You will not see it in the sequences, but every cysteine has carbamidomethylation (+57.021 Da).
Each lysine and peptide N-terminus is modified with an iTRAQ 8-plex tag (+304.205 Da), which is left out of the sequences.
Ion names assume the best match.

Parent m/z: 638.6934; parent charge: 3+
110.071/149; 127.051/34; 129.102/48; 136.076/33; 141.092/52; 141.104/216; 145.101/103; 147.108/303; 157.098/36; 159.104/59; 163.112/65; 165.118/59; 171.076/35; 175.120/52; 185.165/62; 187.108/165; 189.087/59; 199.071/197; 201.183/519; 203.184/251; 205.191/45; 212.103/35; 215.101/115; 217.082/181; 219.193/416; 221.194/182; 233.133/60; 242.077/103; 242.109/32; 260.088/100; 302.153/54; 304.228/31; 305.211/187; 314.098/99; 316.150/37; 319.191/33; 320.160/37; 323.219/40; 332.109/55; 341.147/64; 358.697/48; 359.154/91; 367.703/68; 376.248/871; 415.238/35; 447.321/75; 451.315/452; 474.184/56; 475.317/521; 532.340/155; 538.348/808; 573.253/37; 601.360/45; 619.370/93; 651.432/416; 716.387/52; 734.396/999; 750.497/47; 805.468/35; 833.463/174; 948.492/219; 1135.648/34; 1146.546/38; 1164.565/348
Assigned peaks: y1 +K 451.315 | y2 +S 538.348 | y3 +L 651.432 | y4 +V 750.497 | b1 +A 376.248 | b2 +V 475.317 | b3 +G 532.340 | b4 +S 619.370 | b5 +D 734.396 | b6 +V 833.463 | b7 +D 948.492 | b9 +TD 1164.565 | b4-18 601.360 | b5-18 716.387 | b9-18 1146.546 | a2 447.321 | a6 805.468 | internal VG-28 129.102 | internal VG 157.098 | internal DV-28 187.108 | internal DT-28 189.087 | internal DT-18 199.071 | internal DV 215.101 | internal DT 217.082 | internal GSD-18 242.077 | internal GSD 260.088 | internal DTD-18 314.098 | internal VDT 316.150 | internal DTD 332.109 | internal VGSD 359.154 | cleaved tag 305.211
Leading candidate: AVGSDVDTDVLSK
Certainty: very high, 99%
Precursor mass error: +0.9 ppm | Share of listed intensity explained: 67% | Bond coverage: 11 of 12 | Source protein: Collagen alpha-2(VI) chain (COL6A2, A0A8C2NYL9) | Position in protein: 983-995 | Species: Capra hircus | Neutral mass: 1913.058 Da | Peptide ends: one end was not made by the enzyme | Order not shown by the fragments: T8-D9

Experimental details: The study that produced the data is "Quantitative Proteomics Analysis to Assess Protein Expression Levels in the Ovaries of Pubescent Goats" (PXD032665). Sample origin: Capra hircus. Recorded for this sample: strain: Anhui white goat; material: ovary; itraq mix: prepubertal and pubertal ovaries. Digestion protease: trypsin. Note that the instrument was Q Exactive HF.